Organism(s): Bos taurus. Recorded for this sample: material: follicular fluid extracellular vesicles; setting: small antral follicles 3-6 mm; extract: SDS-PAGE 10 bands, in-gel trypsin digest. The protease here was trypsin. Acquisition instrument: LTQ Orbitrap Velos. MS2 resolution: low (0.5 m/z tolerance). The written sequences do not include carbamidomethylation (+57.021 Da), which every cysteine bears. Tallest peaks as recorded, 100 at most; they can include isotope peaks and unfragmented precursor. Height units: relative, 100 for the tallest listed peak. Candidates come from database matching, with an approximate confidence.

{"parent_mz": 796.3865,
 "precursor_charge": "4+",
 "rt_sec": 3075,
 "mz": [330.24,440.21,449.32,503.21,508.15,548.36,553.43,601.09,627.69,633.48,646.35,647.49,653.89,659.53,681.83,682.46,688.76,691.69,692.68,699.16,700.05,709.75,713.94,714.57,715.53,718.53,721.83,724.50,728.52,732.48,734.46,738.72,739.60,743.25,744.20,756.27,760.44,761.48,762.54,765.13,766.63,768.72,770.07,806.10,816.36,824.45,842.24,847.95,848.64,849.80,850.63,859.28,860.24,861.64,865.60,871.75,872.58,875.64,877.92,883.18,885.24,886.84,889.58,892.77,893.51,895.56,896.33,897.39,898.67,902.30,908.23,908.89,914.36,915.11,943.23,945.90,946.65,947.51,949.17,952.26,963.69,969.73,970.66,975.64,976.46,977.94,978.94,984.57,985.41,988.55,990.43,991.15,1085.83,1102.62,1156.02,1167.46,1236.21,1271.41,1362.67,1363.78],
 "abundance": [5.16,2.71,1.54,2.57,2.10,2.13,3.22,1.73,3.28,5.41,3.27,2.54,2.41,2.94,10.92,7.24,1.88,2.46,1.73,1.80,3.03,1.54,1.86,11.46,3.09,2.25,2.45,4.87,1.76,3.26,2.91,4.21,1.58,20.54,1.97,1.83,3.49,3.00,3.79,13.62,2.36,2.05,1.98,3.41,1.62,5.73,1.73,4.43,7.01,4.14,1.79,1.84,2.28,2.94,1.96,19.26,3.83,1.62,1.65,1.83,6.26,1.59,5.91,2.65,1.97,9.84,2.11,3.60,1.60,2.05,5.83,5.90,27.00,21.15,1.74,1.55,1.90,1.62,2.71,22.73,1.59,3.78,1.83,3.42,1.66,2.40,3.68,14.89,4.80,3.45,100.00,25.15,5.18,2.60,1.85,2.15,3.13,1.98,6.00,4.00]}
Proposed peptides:
1. TIDLGAAAHYTGDKASPDQNASTHTPQSSLK [99%]
Modified residues: none | Chemical formula: C134H212N40O50 | Error: -3.4 ppm | Bonds covered: 9 of 30 | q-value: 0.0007 | Protein match: Clathrin interactor 1 (CLINT1, A7Z035) | Position in protein: 284-314 | Measured neutral mass: 3181.517 Da | Order not fixed by the main ion series: T1-I2, A7-D13, K14-S16, P17-T23, T25-K31
Ions assigned: 743.25 b15++ or y7-NH3, 760.44 y7, 806.10 y15++, 871.75 y25+++, 895.56 y26+++, 897.39 y8, 914.36 y27+++, 949.17 y18++, 952.26 y28+++, 984.57 y29-H2O+++ or y29-NH3+++, 990.43 y29+++